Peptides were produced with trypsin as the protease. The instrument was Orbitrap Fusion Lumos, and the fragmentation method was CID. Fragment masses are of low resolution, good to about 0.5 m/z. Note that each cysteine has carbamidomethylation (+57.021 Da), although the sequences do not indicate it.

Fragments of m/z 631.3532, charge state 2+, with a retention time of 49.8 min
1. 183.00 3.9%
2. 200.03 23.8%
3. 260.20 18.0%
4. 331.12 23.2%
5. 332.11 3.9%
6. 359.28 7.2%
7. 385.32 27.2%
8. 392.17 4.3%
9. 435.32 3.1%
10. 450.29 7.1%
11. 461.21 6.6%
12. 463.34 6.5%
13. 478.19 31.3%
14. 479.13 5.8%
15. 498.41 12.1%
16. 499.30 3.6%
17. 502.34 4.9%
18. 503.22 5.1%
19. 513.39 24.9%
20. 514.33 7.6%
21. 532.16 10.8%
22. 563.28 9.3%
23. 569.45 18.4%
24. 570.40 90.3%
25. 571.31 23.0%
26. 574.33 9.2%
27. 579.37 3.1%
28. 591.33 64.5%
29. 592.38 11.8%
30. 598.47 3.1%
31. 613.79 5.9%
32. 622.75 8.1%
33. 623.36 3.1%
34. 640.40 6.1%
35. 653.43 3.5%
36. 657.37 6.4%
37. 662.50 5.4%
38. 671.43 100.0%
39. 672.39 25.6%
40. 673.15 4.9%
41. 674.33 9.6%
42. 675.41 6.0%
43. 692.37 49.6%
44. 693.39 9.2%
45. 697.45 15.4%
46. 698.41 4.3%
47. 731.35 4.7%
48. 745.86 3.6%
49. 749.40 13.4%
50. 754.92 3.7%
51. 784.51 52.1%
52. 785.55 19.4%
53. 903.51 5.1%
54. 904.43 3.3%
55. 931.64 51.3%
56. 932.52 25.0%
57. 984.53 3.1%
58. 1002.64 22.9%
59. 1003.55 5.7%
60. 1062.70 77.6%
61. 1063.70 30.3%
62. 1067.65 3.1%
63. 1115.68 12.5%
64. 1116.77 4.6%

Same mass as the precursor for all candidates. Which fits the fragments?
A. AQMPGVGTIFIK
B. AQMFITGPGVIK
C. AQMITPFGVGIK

AQMFITGPGVIK (B). Counting the matched b and y ions gives 8 for A, 18 for B and 9 for C.

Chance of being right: 0.99
Labelled peaks:
  183.00 b2-NH3
  200.03 b2
  260.20 y2
  331.12 b3
  359.28 y3
  450.29 a4
  461.21 b4-NH3
  478.19 b4
  479.13 b4 M+1
  513.39 y5
  514.33 y5 M+1
  532.16 y10(2+)
  563.28 a5
  570.40 y6
  571.31 y6 M+1
  574.33 b5-NH3
  591.33 b5
  592.38 b5 M+1
  653.43 y7-H2O
  671.43 y7
  672.39 y7 M+1
  674.33 b6-H2O
  692.37 b6
  693.39 b6 M+1
  731.35 b7-H2O
  749.40 b7
  784.51 y8
  785.55 y8 M+1
  903.51 b9
  904.43 b9 M+1
  931.64 y9
  932.52 y9 M+1
  984.53 b10-H2O
  1002.64 b10
  1003.55 b10 M+1
  1062.70 y10
  1063.70 y10 M+1
  1115.68 b11
  1116.77 b11 M+1